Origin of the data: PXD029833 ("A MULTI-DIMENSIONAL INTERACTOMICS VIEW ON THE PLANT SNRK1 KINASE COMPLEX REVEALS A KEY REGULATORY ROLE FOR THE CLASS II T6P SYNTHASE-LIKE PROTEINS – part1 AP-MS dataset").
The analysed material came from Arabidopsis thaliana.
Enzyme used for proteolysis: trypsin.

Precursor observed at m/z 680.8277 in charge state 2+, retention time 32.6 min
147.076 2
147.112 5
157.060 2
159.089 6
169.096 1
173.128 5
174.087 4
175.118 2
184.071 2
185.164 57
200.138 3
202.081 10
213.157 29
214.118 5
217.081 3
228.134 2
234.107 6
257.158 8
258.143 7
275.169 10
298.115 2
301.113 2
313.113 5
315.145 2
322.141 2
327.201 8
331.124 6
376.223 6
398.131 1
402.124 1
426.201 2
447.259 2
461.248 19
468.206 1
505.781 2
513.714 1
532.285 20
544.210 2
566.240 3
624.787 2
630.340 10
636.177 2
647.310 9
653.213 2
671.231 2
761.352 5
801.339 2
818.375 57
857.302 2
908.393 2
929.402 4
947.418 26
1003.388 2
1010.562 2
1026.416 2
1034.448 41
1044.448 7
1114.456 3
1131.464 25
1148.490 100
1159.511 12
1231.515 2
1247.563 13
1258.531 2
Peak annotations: {"y1": 147.112, "y2": 275.169, "y3": 461.248, "y4": 532.285, "y5": 647.310, "y6": 761.352, "y7": 818.375, "y8": 947.418, "y9": 1034.448, "y10": 1148.490, "y11": 1247.563, "b2": 213.157, "b3": 327.201, "y2-18": 257.158, "y2-17": 258.143, "y8-18": 929.402, "y10-17": 1131.464, "y10-17^2": 566.240, "a2": 185.164, "NS-28 internal": 174.087, "NS-18 internal": 184.071, "NS internal": 202.081, "VN internal": 214.118, "SE internal": 217.081, "EGN internal": 301.113, "NSE-18 internal": 313.113, "WQ internal": 315.145, "NSE internal": 331.124, "immonium W": 159.089}
Interpretation: IVNSEGNDAWQK [near certain, 99%]
PTMs: none
Elemental formula: C58H89N17O21
Precursor error: -0.8 ppm
Share of listed intensity explained: 84%
Bond coverage: 11 of 11
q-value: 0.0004
Stretches of unproven order: none